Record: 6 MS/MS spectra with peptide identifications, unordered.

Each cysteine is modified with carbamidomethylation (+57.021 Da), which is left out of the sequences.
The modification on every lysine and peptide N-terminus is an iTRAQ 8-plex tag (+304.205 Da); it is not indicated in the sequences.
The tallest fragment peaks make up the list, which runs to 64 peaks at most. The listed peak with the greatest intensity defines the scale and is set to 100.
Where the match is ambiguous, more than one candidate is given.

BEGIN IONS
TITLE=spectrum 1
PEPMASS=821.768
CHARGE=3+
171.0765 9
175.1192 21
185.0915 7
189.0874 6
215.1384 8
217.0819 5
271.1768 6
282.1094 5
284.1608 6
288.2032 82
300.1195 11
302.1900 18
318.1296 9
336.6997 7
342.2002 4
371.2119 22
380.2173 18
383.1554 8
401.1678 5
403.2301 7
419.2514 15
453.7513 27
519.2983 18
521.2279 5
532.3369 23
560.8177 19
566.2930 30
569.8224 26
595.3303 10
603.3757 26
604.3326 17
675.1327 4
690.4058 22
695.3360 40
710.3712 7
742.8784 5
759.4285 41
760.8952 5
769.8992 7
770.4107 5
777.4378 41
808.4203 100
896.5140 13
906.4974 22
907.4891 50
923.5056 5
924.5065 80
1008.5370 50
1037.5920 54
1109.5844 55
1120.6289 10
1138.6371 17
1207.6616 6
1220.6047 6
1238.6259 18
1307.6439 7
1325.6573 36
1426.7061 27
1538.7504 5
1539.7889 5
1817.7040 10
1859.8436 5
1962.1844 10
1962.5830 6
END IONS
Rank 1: NLASSFLTSETTVLEYDLR
Certainty: near certain, 99%
Modified residues: only the fixed ones | Chemical formula: C102[13C]7H175N26[15N]O37 | Calculated monoisotopic mass: 2462.2847 Da | Share of listed intensity explained: 77%
Fragment ions: 171.08 int TS-H2O, 175.12 y1, 189.09 int TS, 215.14 int LT, 217.08 int SE, 271.18 y2-NH3, 288.20 y2, 300.12 int TSE-H2O, 318.13 int TSE, 342.20 int VLE, 403.23 y3, 419.25 b1, 521.23 int LEYD, 532.34 b2, 566.29 y4, 603.38 b3, 690.41 b4, 695.34 y5, 759.43 b5-H2O, 777.44 b5, 808.42 y6, 896.51 a6, 906.50 b6-H2O, 907.49 y7, 924.51 b6, 1008.54 y8, 1037.59 b7, 1109.58 y9, 1120.63 b8-H2O, 1138.64 b8, 1207.66 b9-H2O, 1220.60 y10-H2O, 1238.63 y10, 1307.64 y11-H2O, 1325.66 y11, 1426.71 y12, 1539.79 y13

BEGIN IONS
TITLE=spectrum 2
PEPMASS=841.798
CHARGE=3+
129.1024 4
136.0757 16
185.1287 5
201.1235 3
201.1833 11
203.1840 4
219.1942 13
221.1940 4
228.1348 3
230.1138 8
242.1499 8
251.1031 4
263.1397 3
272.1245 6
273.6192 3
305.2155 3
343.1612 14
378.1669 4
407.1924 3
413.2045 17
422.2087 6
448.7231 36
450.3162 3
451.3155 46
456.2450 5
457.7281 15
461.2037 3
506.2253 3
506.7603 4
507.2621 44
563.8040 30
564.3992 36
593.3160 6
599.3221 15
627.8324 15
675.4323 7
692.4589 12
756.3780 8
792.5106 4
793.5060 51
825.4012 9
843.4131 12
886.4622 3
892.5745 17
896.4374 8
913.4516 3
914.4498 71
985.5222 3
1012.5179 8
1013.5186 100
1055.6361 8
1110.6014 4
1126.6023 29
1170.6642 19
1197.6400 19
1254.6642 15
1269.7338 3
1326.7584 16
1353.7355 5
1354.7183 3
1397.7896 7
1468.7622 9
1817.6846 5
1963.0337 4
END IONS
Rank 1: GSGSYSAVIAGVDYVTQIK
Certainty: near certain, 99%
Modified residues: only the fixed ones | Chemical formula: C99[13C]14H183N27[15N]2O35 | Calculated monoisotopic mass: 2522.3842 Da | Share of listed intensity explained: 70%
Fragment ions: 136.08 Y immonium, 185.13 int IA, 201.12 int VT, 228.13 int AGV, 230.11 int TQ, 242.15 int QI, 251.10 int SY, 263.14 int YV, 272.12 int GVD, 305.22 whole tag, 343.16 int AGVD, 378.17 int VDY, 451.32 y1, 564.40 y2, 593.32 b4, 675.43 y3-NH3, 692.46 y3, 756.38 b5, 793.51 y4, 825.40 b6-H2O, 843.41 b6, 886.46 a7, 892.57 y5, 896.44 b7-H2O, 914.45 b7, 985.52 a8, 1013.52 b8, 1055.64 y6, 1126.60 b9, 1170.66 y7, 1197.64 b10, 1254.66 b11, 1269.73 y8, 1326.76 y9, 1353.74 b12, 1354.72 b12 M+1, 1397.79 y10, 1468.76 b13

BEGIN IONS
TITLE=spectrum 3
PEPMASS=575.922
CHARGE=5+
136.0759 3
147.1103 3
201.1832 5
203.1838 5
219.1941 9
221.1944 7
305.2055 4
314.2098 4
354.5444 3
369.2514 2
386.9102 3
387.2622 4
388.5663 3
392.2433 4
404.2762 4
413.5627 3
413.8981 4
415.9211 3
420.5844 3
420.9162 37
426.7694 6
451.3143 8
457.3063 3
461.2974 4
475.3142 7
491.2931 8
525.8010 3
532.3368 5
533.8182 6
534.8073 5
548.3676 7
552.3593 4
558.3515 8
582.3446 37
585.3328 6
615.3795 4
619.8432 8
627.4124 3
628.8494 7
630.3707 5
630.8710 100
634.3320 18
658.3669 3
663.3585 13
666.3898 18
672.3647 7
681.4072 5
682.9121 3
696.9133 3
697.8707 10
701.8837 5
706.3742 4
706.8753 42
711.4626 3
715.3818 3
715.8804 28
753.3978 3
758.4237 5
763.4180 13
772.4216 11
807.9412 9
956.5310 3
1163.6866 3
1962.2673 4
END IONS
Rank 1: KDESTSSSLAPPKPTNFR picked at isotope +1
Certainty: near certain, 99%
Modified residues: only the fixed ones | Chemical formula: C105[13C]21H208N33[15N]3O39 | Calculated monoisotopic mass: 2873.6015 Da | Share of listed intensity explained: 68%
Fragment ions: 388.57 y7^3+, 420.92 y8^3+, 426.77 b2^2+, 491.29 b3^2+, 525.80 b4-H2O^2+, 533.82 y6^2+, 534.81 b4^2+, 582.34 y7^2+, 585.33 b5^2+, 619.84 b6-H2O^2+, 627.41 int PPK, 628.85 b6^2+, 630.87 y8^2+, 634.33 y5, 663.36 b7-H2O^2+, 666.39 y9^2+, 672.36 b7^2+, 706.88 b8-H2O^2+, 715.88 b8^2+, 763.42 b9-H2O^2+, 772.42 b9^2+, 807.94 b10^2+, 1163.69 y7

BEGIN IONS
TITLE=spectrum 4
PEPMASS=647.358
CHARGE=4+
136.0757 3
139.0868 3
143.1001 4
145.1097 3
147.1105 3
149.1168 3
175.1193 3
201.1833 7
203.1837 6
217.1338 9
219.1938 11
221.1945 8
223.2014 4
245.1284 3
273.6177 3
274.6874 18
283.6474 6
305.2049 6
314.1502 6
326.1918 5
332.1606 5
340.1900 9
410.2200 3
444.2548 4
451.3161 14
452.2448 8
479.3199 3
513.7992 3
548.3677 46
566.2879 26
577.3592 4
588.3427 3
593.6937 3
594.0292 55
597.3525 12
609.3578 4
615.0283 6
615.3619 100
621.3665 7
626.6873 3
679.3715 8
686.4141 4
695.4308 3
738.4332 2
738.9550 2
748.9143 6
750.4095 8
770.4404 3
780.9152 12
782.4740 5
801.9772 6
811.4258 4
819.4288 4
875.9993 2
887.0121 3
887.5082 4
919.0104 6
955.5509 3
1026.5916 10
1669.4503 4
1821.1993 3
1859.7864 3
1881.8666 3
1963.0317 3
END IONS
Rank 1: M[+15.9949]NLASM[+15.9949]SGKPFSFPK
Certainty: near certain, 99%
Modified residues: oxidation on M1 and oxidation on M6 | Chemical formula: C95[13C]21H188N27[15N]3O31S2 | Calculated monoisotopic mass: 2585.4114 Da | Share of listed intensity explained: 37%
Fragment ions: 274.69 y2^2+, 314.15 int PFS-H2O, 332.16 int PFS, 451.32 y1, 452.24 b1, 513.80 y6^2+, 548.37 y2, 566.29 b2, 577.36 int SGK, 679.37 b3, 686.41 b4-CH4SO, 695.43 y3, 750.41 b4, 780.92 b9^2+, 782.47 y4, 801.98 y9^2+, 819.43 b5-H2O, 887.01 y11-CH4SO^2+, 887.51 y11-CH4SO^2+ M+1, 919.01 y11^2+, 1026.59 y6

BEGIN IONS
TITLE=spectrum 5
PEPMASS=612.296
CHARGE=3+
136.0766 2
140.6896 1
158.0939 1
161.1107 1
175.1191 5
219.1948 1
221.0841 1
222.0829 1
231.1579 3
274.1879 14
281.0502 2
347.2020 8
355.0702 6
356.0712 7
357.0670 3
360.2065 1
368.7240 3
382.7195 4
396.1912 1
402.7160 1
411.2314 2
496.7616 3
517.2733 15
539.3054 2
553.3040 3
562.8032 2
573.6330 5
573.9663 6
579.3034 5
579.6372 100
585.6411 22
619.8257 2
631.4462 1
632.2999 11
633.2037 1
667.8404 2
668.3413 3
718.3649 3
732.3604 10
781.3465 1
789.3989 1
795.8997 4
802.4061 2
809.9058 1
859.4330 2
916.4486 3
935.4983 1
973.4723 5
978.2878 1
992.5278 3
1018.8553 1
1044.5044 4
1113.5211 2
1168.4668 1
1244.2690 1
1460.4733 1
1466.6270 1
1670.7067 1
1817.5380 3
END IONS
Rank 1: RYS[+79.9663]AGGGGLDGGEVR
Certainty: near certain, 99%
Modified residues: phosphorylation on S3 | Chemical formula: C66[13C]7H120N24[15N]O28P | Calculated monoisotopic mass: 1833.8677 Da | Share of listed intensity explained: 69%
Fragment ions: 136.08 Y immonium, 158.09 y1-NH3, 175.12 y1, 231.16 b1^2+, 274.19 y2, 347.20 b3-H3PO4^2+, 382.72 b4-H3PO4^2+, 396.19 b3^2+, 411.23 b5-H3PO4^2+, 496.76 b8-H3PO4^2+, 517.27 y5, 553.30 b9-H3PO4^2+, 579.64 parent-H3PO4^3+, 632.30 y6, 667.84 b12-H3PO4^2+, 668.34 b12-H3PO4^2+ M+1, 732.36 b13-H3PO4^2+, 781.35 b13^2+, 802.41 y8, 859.43 y9, 916.45 y10, 935.50 b7-H3PO4, 973.47 y11, 992.53 b8-H3PO4, 1044.50 y12, 1113.52 y13-H3PO4

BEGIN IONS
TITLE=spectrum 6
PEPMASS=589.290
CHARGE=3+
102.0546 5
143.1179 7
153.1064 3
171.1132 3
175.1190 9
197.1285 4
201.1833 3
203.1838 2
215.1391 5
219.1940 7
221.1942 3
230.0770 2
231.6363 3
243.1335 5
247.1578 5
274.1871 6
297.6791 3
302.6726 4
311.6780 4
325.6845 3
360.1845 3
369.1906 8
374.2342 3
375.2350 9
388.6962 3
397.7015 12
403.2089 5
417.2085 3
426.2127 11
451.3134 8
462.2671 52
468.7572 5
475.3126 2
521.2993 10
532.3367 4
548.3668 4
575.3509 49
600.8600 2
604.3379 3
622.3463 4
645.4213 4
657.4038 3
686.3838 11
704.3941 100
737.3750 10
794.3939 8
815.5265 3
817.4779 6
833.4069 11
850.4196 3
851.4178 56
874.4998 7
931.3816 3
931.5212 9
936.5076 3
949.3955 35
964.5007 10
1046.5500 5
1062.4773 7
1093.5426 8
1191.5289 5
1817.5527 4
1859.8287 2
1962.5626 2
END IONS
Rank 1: S[+79.9663]FTDGGIELSTVR
Certainty: very likely, 90%
Could also be: SFT[+79.9663]DGGIELSTVR (long shot, 5%)
Too few site-determining ions to place the modification firmly.
Modified residues: phosphorylation on S1 | Chemical formula: C66[13C]7H121N19[15N]O28P | Calculated monoisotopic mass: 1764.8602 Da | Share of listed intensity explained: 74%
Fragment ions for the first candidate: 102.05 E immonium, 143.12 int GI-CO, 171.11 int GI, 175.12 y1, 215.14 int IE-CO, 230.08 int DGG, 231.64 y4^2+, 243.13 int IE, 274.19 y2, 375.24 y3, 462.27 y4, 521.30 b2-H3PO4, 575.35 y5, 622.35 b3-H3PO4, 686.38 y6-H2O, 704.39 y6, 737.38 b4-H3PO4, 794.39 b5-H3PO4, 817.48 y7, 851.42 b6-H3PO4, 874.50 y8, 931.38 b6-H2O, 931.52 y9, 949.40 b6, 964.50 b7-H3PO4, 1046.55 y10, 1062.48 b7, 1093.54 b8-H3PO4, 1191.53 b8

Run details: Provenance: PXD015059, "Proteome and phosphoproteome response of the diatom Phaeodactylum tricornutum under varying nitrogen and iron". Source species: Phaeodactylum tricornutum. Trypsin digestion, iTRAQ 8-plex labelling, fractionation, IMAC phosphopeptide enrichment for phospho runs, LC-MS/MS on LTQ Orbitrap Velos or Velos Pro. MS instrument: LTQ Orbitrap Velos.